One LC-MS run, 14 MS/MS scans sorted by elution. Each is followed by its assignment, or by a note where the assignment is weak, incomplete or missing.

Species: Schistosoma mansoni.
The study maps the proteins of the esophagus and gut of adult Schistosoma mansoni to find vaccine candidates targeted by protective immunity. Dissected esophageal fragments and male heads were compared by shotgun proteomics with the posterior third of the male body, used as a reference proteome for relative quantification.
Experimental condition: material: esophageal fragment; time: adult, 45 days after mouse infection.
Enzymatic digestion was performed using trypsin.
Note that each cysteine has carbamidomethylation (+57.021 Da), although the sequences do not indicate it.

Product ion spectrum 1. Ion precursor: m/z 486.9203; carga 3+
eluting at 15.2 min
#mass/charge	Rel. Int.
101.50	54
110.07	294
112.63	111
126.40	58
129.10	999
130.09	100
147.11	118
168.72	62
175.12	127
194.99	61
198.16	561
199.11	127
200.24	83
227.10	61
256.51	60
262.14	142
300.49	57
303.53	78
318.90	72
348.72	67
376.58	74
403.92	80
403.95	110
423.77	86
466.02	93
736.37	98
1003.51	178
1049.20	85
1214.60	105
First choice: KTPENEKQEIDK, 0.90
Modifications: none; Cleavages seen: 3 of 11
Interpreted peaks:
* 129.10 = y1-18
* 130.09 = y1-17
* 147.11 = y1
* 262.14 = y2
* 1003.51 = y8

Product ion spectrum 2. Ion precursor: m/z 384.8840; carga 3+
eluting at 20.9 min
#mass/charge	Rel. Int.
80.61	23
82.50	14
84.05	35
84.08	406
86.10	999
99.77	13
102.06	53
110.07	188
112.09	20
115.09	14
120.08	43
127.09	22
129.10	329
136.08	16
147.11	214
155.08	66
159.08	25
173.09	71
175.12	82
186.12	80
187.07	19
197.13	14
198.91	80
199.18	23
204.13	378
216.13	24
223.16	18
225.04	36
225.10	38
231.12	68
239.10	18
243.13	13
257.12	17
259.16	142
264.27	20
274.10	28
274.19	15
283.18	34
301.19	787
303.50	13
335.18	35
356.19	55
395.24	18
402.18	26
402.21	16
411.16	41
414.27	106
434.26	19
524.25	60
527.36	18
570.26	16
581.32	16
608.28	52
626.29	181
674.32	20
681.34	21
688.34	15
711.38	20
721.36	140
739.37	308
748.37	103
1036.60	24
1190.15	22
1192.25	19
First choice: SKHSGELLPGK, 0.99
Modifications: none; Cleavages seen: 6 of 10
Interpreted peaks:
* 84.05 = immonium E-18
* 84.08 = immonium K-17
* 86.10 = immonium L/I
* 102.06 = immonium E
* 110.07 = immonium H
* 127.09 = int. PG-28
* 129.10 = y1-18
* 147.11 = y1
* 155.08 = int. PG
* 159.08 = int. GE-28
* 186.12 = y2-18
* 187.07 = int. GE
* 204.13 = y2
* 216.13 = b2
* 225.10 = int. HS
* 243.13 = int. EL
* 274.10 = int. SGE
* 283.18 = y3-18
* 301.19 = y3
* 335.18 = b3-18
* 411.16 = int. HSGE
* 414.27 = y4
* 527.36 = y5
* 608.28 = b6-18
* 626.29 = b6
* 711.38 = a7
* 721.36 = b7-18
* 739.37 = b7

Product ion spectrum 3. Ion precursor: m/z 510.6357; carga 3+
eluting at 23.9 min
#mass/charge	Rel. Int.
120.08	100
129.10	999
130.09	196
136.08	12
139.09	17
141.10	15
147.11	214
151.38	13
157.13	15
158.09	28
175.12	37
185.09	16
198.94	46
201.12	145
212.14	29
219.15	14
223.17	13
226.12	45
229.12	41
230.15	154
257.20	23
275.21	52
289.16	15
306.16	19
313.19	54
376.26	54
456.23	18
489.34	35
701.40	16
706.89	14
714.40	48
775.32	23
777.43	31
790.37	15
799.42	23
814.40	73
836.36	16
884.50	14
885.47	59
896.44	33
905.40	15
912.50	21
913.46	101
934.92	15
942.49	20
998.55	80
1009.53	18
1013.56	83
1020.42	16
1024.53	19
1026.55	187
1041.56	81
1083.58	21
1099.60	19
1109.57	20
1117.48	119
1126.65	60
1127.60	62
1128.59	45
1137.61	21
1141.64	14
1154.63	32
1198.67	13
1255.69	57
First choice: unknown

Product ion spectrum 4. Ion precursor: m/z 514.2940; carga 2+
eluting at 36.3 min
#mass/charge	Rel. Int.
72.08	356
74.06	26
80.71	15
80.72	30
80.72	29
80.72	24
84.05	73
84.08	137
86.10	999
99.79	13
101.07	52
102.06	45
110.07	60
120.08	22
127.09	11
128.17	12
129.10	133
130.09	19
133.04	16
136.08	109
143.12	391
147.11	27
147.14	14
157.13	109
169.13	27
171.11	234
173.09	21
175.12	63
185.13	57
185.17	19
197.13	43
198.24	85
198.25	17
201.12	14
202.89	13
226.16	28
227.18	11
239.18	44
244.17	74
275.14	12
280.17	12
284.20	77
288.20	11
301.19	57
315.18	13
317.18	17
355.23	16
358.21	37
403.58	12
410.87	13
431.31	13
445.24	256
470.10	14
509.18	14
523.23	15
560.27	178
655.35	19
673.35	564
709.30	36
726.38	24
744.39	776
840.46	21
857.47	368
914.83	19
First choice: AVIALDSGGPK, 0.99
Modifications: none; Cleavages seen: 9 of 10
Interpreted peaks:
* 72.08 = immonium V
* 84.08 = immonium K-17
* 86.10 = immonium L/I
* 129.10 = y1-18
* 130.09 = y1-17
* 143.12 = a2
* 147.11 = y1
* 157.13 = int. IA-28
* 171.11 = b2
* 185.13 = int. IA
* 226.16 = y2-18
* 244.17 = y2
* 284.20 = b3
* 301.19 = y3
* 355.23 = b4
* 358.21 = y4
* 445.24 = y5
* 560.27 = y6
* 655.35 = y7-18
* 673.35 = y7
* 726.38 = y8-18
* 744.39 = y8
* 857.47 = y9

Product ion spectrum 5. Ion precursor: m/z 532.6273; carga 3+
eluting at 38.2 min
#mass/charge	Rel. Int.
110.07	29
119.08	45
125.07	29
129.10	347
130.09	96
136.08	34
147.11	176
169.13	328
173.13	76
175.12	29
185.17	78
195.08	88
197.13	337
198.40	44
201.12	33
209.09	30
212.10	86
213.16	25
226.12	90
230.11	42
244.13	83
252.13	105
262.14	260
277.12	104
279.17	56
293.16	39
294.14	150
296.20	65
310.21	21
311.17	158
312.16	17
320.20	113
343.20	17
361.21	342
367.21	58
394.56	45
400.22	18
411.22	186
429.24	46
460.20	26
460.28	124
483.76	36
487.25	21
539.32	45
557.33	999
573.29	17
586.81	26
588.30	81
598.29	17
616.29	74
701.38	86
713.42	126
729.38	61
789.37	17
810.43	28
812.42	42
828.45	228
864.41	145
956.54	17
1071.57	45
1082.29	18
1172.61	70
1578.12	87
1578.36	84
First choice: NPVITDKDGVPVVDK, 0.99
Modifications: none; Cleavages seen: 12 of 14
Interpreted peaks:
* 129.10 = y1-18
* 130.09 = y1-17
* 147.11 = y1
* 169.13 = int. PV-28
* 185.17 = int. VI-28
* 195.08 = b2-17
* 197.13 = int. PV
* 212.10 = b2
* 213.16 = int. VI
* 244.13 = y2-18
* 262.14 = y2
* 279.17 = y5^2
* 293.16 = b3-18
* 294.14 = b3-17
* 296.20 = int. VPV
* 310.21 = int. PVI
* 311.17 = b3
* 343.20 = y3-18
* 361.21 = y3
* 400.22 = int. KDGV
* 411.22 = int. PVVD
* 429.24 = y12^3
* 460.20 = int. TDKD
* 460.28 = y4
* 539.32 = y5-18
* 557.33 = y5
* 586.81 = y11^2
* 713.42 = y7
* 810.43 = y8-18
* 828.45 = y8
* 956.54 = y9
* 1071.57 = y10
* 1172.61 = y11

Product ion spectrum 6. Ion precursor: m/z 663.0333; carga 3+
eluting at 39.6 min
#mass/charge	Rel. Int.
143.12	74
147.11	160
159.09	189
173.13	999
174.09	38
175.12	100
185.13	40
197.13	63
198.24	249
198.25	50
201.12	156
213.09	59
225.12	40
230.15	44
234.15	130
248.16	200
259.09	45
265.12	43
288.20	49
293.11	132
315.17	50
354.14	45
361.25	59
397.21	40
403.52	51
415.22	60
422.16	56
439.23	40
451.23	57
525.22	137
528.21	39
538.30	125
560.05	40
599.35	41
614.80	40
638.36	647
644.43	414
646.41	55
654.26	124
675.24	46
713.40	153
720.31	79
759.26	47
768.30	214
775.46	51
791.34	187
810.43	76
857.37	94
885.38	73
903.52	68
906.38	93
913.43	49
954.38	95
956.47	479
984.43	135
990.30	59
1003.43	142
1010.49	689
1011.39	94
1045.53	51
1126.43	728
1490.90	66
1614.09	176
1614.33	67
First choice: LRDLTNQDKQEITALTK, 0.90
Modifications: none; Cleavages seen: 8 of 16
Interpreted peaks:
* 147.11 = y1
* 230.15 = y2-18
* 248.16 = y2
* 361.25 = y3
* 599.35 = b5
* 646.41 = y6
* 713.40 = b6
* 775.46 = y7
* 903.52 = y8

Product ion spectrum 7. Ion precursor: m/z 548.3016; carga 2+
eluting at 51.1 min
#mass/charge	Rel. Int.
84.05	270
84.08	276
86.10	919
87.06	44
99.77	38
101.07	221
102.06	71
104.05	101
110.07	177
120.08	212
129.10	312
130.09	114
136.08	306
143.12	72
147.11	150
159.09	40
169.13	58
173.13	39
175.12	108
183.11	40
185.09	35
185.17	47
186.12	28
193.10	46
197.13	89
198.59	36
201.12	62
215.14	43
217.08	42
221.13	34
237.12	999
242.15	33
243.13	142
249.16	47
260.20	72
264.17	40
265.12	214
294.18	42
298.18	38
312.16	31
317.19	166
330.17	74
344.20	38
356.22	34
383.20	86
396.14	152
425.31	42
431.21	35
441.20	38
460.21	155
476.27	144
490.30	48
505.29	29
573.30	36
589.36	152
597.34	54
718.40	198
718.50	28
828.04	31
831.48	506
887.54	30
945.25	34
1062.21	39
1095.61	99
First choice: TYLELSELK, 0.99
Modifications: none; Cleavages seen: 6 of 8
Interpreted peaks:
* 84.05 = immonium E-18
* 84.08 = immonium K-17
* 86.10 = immonium L/I
* 102.06 = immonium E
* 129.10 = y1-18
* 130.09 = y1-17
* 136.08 = immonium Y
* 147.11 = y1
* 173.13 = int. LS-28
* 183.11 = int. LS-18
* 201.12 = int. LS
* 215.14 = int. LE-28
* 217.08 = int. SE
* 237.12 = a2
* 243.13 = int. LE
* 260.20 = y2
* 265.12 = b2
* 312.16 = int. ELS-18
* 330.17 = int. ELS
* 356.22 = int. LEL
* 476.27 = y4
* 589.36 = y5
* 718.40 = y6
* 831.48 = y7

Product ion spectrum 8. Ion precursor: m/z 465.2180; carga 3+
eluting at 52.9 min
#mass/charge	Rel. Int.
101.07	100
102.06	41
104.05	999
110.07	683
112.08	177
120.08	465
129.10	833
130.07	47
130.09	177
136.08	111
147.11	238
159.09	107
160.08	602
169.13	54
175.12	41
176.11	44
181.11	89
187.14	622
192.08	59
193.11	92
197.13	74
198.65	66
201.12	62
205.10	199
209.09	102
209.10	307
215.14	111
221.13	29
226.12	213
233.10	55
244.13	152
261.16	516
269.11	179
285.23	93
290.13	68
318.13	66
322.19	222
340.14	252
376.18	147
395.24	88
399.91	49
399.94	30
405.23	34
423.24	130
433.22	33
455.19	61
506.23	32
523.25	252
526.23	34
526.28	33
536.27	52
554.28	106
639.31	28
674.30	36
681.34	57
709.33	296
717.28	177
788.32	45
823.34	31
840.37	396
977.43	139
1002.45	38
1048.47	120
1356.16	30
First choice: MTIAHMWFDNK, 0.99
Modifications: none; Cleavages seen: 9 of 10
Interpreted peaks:
* 104.05 = immonium M
* 110.07 = immonium H
* 120.08 = immonium F
* 129.10 = y1-18
* 130.09 = y1-17
* 147.11 = y1
* 159.09 = immonium W
* 181.11 = int. AH-28
* 187.14 = int. TI-28
* 197.13 = int. TI-18
* 205.10 = a2
* 209.10 = int. AH
* 215.14 = int. TI
* 233.10 = b2
* 244.13 = y2-17
* 261.16 = y2
* 269.11 = int. HM
* 290.13 = int. MW-28
* 318.13 = int. MW
* 322.19 = int. IAH
* 340.14 = int. AHM
* 376.18 = y3
* 423.24 = int. TIAH
* 455.19 = int. HMW
* 506.23 = y4-17
* 523.25 = y4
* 526.28 = a5
* 536.27 = b5-18
* 554.28 = b5
* 709.33 = y5
* 823.34 = y6-17
* 840.37 = y6
* 977.43 = y7
* 1048.47 = y8

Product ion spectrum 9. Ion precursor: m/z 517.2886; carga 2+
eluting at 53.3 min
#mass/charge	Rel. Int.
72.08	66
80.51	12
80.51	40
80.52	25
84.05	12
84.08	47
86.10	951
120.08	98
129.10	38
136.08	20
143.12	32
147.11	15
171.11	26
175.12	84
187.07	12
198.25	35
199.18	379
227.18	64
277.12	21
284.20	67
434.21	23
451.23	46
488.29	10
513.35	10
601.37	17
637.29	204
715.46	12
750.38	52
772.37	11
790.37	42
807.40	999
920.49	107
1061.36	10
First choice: IIGLGEFER, 0.99
Modifications: none; Cleavages seen: 6 of 8
Interpreted peaks:
* 84.05 = immonium E-18
* 86.10 = immonium L/I
* 120.08 = immonium F
* 143.12 = int. IG-28
* 171.11 = int. IG
* 175.12 = y1
* 187.07 = int. GE
* 199.18 = a2
* 227.18 = b2
* 277.12 = int. EF
* 284.20 = b3
* 434.21 = y3-17
* 451.23 = y3
* 637.29 = y5
* 750.38 = y6
* 790.37 = y7-17
* 807.40 = y7
* 920.49 = y8

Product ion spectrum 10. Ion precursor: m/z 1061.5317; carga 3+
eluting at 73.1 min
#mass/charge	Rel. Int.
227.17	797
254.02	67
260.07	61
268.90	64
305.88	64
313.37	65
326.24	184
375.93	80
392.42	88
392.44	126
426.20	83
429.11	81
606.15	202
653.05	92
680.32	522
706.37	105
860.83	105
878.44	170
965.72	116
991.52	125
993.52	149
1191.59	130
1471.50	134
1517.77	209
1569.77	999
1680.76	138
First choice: LLVIDAENGTLSYITWVNNEEKPNMYR, 0.60 or something else, 0.40
Interpreted peaks:
* 227.17 = b2
* 326.24 = b3
* 680.32 = y5
* 1680.76 = y13

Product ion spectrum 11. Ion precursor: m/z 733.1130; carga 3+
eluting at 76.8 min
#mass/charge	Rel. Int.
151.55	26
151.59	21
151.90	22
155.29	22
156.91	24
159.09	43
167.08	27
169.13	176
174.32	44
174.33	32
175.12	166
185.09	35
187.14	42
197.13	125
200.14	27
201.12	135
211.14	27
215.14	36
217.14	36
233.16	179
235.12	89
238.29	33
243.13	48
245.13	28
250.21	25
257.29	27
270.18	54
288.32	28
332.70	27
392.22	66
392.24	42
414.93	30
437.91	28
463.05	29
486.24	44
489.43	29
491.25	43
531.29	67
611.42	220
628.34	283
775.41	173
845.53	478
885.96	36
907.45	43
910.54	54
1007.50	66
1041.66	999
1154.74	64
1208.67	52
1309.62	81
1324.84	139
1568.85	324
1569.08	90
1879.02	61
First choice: FLQNGTLVGLLPVPHPILIR, 0.90
Modifications: none; Cleavages seen: 6 of 19
Interpreted peaks:
* 169.13 = int. PV-28
* 175.12 = y1
* 187.14 = int. TL-28
* 197.13 = int. PV
* 211.14 = int. LP
* 215.14 = int. TL
* 233.16 = a2
* 235.12 = int. PH
* 270.18 = int. LVG
* 486.24 = b4-17
* 611.42 = y5
* 845.53 = y7
* 1041.66 = y9
* 1154.74 = y10
* 1324.84 = y12

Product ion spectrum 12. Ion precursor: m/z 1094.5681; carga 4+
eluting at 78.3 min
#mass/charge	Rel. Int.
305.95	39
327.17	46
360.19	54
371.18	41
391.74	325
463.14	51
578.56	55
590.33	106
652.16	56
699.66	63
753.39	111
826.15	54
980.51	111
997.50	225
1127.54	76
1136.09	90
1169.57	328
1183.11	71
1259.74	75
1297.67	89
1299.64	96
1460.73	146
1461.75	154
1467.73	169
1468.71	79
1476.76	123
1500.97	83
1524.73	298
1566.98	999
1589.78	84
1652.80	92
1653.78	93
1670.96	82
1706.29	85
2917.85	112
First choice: RCFYASVLTAKPCLLEPVYLVEIQGPATAM[Oxidation]GGIYSTLNR, 0.90
Modifications: oxidation on M30; Cleavages seen: 11 of 38
Interpreted peaks:
* 327.17 = int. GPAT
* 360.19 = int. PVY
* 371.18 = int. PCL
* 590.33 = y5
* 753.39 = y6
* 980.51 = y9
* 997.50 = b8
* 1127.54 = y10
* 1169.57 = b10
* 1183.11 = b20-17^2
* 1297.67 = b11
* 1299.64 = y12
* 1467.73 = y14
* 1524.73 = y15
* 1652.80 = y16

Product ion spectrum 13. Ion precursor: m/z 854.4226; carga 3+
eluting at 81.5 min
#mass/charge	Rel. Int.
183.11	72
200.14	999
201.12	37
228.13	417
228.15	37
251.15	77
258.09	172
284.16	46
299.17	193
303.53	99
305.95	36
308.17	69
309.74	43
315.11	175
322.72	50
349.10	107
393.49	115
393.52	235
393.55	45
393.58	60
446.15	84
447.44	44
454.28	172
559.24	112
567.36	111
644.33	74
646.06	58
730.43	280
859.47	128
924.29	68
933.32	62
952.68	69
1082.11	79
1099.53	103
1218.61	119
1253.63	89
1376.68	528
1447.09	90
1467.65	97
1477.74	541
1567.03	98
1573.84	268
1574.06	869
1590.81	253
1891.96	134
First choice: NIANPCGMLLTSADMLEYLGHIK, 0.99
Modifications: only the fixed ones; Cleavages seen: 11 of 22
Interpreted peaks:
* 200.14 = a2
* 228.13 = b2
* 251.15 = int. HI
* 258.09 = int. PC
* 299.17 = b3
* 308.17 = int. LGH
* 315.11 = int. PCG
* 349.10 = int. CGM
* 446.15 = int. PCGM
* 454.28 = y4
* 559.24 = int. PCGML
* 567.36 = y5
* 730.43 = y6
* 859.47 = y7
* 1218.61 = y10
* 1376.68 = y12
* 1477.74 = y13
* 1590.81 = y14
* 1891.96 = y17

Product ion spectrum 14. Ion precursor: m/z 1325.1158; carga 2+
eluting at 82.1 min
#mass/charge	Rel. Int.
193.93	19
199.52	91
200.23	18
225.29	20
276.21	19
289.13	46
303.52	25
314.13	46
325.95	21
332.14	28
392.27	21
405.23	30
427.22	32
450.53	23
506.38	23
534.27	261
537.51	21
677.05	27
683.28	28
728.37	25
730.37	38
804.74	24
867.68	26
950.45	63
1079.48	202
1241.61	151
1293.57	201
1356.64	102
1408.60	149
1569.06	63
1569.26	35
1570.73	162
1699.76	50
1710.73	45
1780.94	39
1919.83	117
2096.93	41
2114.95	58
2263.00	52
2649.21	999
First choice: [Acetyl]-TSTIERPIWDDVDEAMVDEVMR, 0.90
Modifications: acetylation on the N-terminus; Cleavages seen: 9 of 21
Interpreted peaks:
* 289.13 = y2-17
* 314.13 = b3-18
* 332.14 = b3
* 405.23 = y3
* 427.22 = b4-18
* 534.27 = y4
* 728.37 = b12^2
* 730.37 = b6
* 950.45 = y8
* 1079.48 = y9
* 1241.61 = b10
* 1293.57 = y11
* 1356.64 = b11
* 1408.60 = y12
* 1570.73 = b13
* 1699.76 = b14
* 1919.83 = y16
* 2649.21 = precursor